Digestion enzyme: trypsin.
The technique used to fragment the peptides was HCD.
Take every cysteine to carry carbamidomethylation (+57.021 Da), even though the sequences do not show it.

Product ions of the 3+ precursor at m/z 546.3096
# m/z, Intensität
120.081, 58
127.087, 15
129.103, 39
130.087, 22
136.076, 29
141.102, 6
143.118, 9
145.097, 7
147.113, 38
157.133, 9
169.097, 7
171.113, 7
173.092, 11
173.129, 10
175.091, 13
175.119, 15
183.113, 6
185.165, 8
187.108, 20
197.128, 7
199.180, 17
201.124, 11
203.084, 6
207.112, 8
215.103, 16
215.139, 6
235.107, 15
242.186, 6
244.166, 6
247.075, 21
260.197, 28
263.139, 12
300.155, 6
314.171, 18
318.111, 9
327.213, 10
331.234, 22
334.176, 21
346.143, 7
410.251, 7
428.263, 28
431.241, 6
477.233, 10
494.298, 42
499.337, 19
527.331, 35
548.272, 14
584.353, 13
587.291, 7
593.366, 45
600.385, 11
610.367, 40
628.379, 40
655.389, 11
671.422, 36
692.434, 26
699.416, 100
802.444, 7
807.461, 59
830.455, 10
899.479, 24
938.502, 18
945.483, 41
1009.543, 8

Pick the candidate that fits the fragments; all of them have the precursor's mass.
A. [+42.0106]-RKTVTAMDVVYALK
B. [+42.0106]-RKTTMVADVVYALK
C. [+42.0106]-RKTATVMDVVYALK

It is A, [+42.0106]-RKTVTAMDVVYALK. A count of matched b and y ions gives 16 for A, 11 for B and 13 for C.

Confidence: near certain
Interpreted peaks:
m/z 129.103: y1-H2O
m/z 130.087: y1-NH3
m/z 136.076: Imm-Y
m/z 145.097: internal TA-CO
m/z 147.113: y1
m/z 173.092: internal TA
m/z 173.129: internal TV-CO
m/z 175.091: internal AM-CO
m/z 183.113: internal TV-H2O
m/z 187.108: internal DV-CO
m/z 201.124: internal TV
m/z 203.084: internal AM
m/z 207.112: internal YA-CO
m/z 215.103: internal DV
m/z 235.107: internal YA
m/z 242.186: y2-H2O
m/z 247.075: internal MD
m/z 260.197: y2
m/z 263.139: internal VY
m/z 314.171: internal DVV
m/z 318.111: internal AMD
m/z 327.213: b2
m/z 331.234: y3
m/z 334.176: internal VYA
m/z 346.143: internal MDV
m/z 410.251: b3-H2O
m/z 428.263: b3
m/z 477.233: internal DVVY
m/z 494.298: y4
m/z 499.337: a4
m/z 527.331: b4
m/z 593.366: y5
m/z 600.385: a5
m/z 610.367: b5-H2O
m/z 628.379: b5
m/z 671.422: a6
m/z 692.434: y6
m/z 699.416: b6
m/z 807.461: y7
m/z 830.455: b7
m/z 938.502: y8
m/z 945.483: b8
m/z 1009.543: y9